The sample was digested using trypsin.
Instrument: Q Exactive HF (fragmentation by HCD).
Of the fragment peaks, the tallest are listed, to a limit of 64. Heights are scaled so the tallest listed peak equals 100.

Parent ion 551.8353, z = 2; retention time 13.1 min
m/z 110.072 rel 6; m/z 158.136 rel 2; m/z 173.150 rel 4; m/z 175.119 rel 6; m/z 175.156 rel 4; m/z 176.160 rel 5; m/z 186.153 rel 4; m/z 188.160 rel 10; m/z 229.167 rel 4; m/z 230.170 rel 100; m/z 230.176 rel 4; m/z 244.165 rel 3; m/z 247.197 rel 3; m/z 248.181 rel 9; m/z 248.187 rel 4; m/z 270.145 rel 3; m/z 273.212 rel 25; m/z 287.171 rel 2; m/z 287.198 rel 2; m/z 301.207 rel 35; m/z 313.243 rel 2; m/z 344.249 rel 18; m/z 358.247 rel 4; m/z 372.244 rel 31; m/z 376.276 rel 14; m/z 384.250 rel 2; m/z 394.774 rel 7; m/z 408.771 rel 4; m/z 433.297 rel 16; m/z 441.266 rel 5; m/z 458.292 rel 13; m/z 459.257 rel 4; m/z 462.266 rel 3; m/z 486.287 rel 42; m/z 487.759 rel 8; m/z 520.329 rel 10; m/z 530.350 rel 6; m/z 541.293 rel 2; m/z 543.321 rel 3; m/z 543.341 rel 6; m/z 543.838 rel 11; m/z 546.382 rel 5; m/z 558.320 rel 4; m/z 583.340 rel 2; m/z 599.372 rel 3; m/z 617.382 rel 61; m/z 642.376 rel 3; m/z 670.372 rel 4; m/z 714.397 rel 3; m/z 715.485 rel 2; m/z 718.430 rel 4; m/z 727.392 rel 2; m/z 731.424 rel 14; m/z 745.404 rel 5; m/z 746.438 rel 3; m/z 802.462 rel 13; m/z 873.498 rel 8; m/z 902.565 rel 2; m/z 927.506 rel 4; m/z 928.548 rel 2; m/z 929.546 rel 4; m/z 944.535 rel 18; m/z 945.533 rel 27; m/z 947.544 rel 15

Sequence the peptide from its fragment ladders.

The precursor is at m/z 551.8353, its charge is 2+, and its neutral mass is 1101.656 Da.

Series: y; read from: C-terminus; start: water plus a proton (19.018):
y1 376.276: +357.258 = K(+229.16)
y2 433.297: +57.021 = G
y3 520.329: +87.032 = S
y4 617.382: +97.053 = P
y5 731.424: +114.042 = N
y6 802.462: +71.038 = A
From the end of the y ladder to the whole peptide (MH+): 300.20 = A with the terminal +229.16

Here is the b series, read from the N-terminus and starting from a proton (1.007):
b1 301.207: +300.200 = A with the terminal +229.16
b2 372.244: +71.037 = A
b3 486.287: +114.043 = N
b4 583.340: +97.053 = P
b5 670.372: +87.032 = S
b6 727.392: +57.020 = G
Taking water and the last b ion from MH+ leaves 357.26 = K(+229.16)

The matching sequence is (tmt)-AANPSGK(tmt), which has a calculated mass of 1101.655 Da.

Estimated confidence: 0.99
What each peak is:
* 376.276 = y1
* 433.297 = y2
* 520.329 = y3
* 617.382 = y4
* 731.424 = y5
* 802.462 = y6
* 301.207 = b1
* 372.244 = b2
* 486.287 = b3
* 583.340 = b4
* 670.372 = b5
* 727.392 = b6
* 599.372 = y4-H2O
* 714.397 = y5-NH3
* 273.212 = a1
* 344.249 = a2
* 458.292 = a3
* 642.376 = a5
* 543.321 = parent-NH3++
* 230.170 = whole tag